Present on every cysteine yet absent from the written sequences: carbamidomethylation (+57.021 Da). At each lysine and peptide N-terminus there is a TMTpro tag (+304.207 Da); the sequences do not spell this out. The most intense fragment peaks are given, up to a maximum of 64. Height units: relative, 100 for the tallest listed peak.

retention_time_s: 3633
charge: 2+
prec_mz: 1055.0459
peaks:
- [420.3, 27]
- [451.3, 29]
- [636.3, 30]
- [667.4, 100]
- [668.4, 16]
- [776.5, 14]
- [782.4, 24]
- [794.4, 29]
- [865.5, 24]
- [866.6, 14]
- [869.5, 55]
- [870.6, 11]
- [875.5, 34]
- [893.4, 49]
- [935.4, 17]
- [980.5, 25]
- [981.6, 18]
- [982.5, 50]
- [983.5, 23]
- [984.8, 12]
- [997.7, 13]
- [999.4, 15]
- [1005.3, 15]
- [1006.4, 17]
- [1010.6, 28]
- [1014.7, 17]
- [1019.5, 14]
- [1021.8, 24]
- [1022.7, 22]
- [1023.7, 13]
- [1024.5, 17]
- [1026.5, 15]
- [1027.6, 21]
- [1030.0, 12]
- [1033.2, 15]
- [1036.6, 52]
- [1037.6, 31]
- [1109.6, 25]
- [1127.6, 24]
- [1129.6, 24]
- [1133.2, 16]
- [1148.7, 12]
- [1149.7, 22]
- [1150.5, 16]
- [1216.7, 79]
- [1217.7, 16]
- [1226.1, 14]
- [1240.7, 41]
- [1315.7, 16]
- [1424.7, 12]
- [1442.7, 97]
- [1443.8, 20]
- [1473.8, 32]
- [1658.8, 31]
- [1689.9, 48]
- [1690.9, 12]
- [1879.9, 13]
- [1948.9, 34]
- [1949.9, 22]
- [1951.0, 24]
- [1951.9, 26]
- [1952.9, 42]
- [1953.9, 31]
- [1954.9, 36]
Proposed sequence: DSEGTVSFLSDSEK
Reliability: 0.99
Alternative assignments: -
Elemental formula: C78[13C]14H147N17[15N]4O34
Monoisotopic mass: 2108.0770 Da
Bonds covered: 10 of 13
Precursor neutral mass: 2108.077 Da
Peak annotations: 420.3 [b1], 451.3 [y1], 636.3 [b3], 667.4 [y3], 668.4 [y3 13C], 776.5 [b5-H2O], 782.4 [y4], 794.4 [b5], 865.5 [a6], 869.5 [y5], 870.6 [y5 13C], 875.5 [b6-H2O], 893.4 [b6], 980.5 [b7], 981.6 [b7 13C], 982.5 [y6], 983.5 [y6 13C], 1109.6 [b8-H2O], 1127.6 [b8], 1129.6 [y7], 1216.7 [y8], 1217.7 [y8 13C], 1240.7 [b9], 1315.7 [y9], 1424.7 [b11-H2O], 1442.7 [b11], 1443.8 [b11 13C], 1473.8 [y11], 1658.8 [b13], 1689.9 [y13], 1690.9 [y13 13C]

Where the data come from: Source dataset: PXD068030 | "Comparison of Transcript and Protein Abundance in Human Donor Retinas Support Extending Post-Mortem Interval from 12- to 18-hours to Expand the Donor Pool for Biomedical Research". Organism(s): Homo sapiens. The study tested whether extending the post-mortem interval from 12 to 18 hours changes transcript and protein abundance in human donor retinas. Paired eyes from 7 donors were used: the right eye retina was preserved at 12 hours and the left eye at 18 hours. Proteins were measured by TMTpro 16-plex quantitative proteomics, with all samples in one multiplex split into high-pH fractions. Sample details: material: retina (macular punch inferior to fovea); mixed in multiplex: post-mortem interval 12 h and 18 h, 7 donors; fraction: high pH fraction 21% acetonitrile. Peptides were generated by digestion with trypsin. Fragmentation by CID; spectra measured on Orbitrap Eclipse. Fragment masses are of low resolution, good to about 0.5 m/z.